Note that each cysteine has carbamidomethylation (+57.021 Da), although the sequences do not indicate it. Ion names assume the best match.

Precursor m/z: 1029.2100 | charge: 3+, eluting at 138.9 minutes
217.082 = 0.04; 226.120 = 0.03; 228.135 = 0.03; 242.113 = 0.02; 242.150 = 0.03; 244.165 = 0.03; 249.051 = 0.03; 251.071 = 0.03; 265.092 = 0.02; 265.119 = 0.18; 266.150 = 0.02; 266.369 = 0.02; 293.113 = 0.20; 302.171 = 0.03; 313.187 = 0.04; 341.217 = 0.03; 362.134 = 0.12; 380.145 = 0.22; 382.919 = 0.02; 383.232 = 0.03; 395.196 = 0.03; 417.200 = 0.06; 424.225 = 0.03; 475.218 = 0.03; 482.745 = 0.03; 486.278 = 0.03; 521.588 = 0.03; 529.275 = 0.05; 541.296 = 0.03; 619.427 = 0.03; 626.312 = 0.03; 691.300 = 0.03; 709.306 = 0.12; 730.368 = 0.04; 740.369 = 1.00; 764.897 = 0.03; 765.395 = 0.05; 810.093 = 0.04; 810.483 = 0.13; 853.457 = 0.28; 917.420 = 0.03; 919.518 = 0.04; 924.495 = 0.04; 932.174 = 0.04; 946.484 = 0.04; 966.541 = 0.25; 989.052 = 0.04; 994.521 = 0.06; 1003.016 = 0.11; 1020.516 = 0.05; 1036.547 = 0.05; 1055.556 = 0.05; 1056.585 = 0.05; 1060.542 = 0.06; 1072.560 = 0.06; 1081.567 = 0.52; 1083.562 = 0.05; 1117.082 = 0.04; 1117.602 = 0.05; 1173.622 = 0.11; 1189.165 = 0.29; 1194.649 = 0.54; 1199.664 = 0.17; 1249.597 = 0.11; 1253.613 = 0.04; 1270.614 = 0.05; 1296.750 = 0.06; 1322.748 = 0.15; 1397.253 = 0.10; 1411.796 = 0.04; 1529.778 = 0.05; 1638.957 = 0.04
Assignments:
  529.275 y4
  740.369 y6
  853.457 y7
  966.541 y8
  1081.567 y9
  1194.649 y10
  1322.748 y11
  1189.165 y21^2+
  1397.253 y25^2+
  293.113 b2
  380.145 b3
  709.306 b6
  1249.597 b11
  946.484 b17^2+
  1003.016 b18^2+
  1060.542 b19^2+
  1117.082 b20^2+
  1173.622 b21^2+
  362.134 b3-H2O
  475.218 b4-H2O
  691.300 b6-H2O
  994.521 b18-NH3^2+
  265.119 a2
  217.082 int. ES
  226.120 int. PQ
  302.171 int. SLT
  313.187 int. PSK
  417.200 int. SLTD
  541.296 int. PSKLD
Rank 1: YESLTDPSKLDSGKELKIDIIPNPQER (good, 90%)
Chemical formula: C135H221N35O47
Calculated monoisotopic mass: 3084.5979 Da
Explained intensity: 73%
Precursor neutral mass: 3084.608 Da

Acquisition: The biological material was derived from Homo sapiens. Conditions of this sample: material: colon mucosa biopsy (sigmoid); clinical group: ulcerative colitis (non-inflamed tissue); method: nanoLC C18, Q Exactive Plus, positive DDA, label-free. Proteolytic enzyme: trypsin. Fragmentation | HCD.